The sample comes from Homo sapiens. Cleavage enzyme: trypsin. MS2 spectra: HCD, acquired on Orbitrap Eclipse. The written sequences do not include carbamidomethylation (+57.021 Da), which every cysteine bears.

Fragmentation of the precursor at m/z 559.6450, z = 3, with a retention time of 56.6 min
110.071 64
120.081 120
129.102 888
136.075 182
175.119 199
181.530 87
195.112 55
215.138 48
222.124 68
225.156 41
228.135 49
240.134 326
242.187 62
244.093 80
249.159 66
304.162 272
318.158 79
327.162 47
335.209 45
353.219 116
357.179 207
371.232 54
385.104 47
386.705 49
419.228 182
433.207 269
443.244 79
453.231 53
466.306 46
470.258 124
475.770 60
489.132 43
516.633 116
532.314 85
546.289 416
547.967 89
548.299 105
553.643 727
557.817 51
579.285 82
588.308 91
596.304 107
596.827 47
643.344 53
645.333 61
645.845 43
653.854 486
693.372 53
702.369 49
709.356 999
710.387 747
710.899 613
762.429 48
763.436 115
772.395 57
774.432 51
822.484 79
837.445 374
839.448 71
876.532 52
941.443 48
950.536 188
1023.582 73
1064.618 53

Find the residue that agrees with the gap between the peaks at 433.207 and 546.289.
The gap equals 113.082 and corresponds to leucine or isoleucine (L/I), which has a residue mass of 113.084.

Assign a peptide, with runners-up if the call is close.
EKINELLKYIEER
Confidence in the match: high, 99%

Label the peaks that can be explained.
mz,ion
136.075,imm. Y
175.119,y1
228.135,IN internal
240.134,b2-H2O
242.187,KI internal
244.093,NE internal
304.162,y2
353.219,b3-H2O
357.179,INE internal
371.232,b3
419.228,y6^2
433.207,y3
475.770,y7^2
516.633,y12^3
532.314,y8^2
546.289,y4
553.643,p-H2O^3
557.817,b9-NH3^2
588.308,y9-NH3^2
596.304,b5-H2O
596.827,y9^2
645.333,y10-NH3^2
653.854,y10^2
709.356,y5
710.387,y11^2
774.432,y12^2
822.484,b7-H2O
837.445,y6
950.536,y7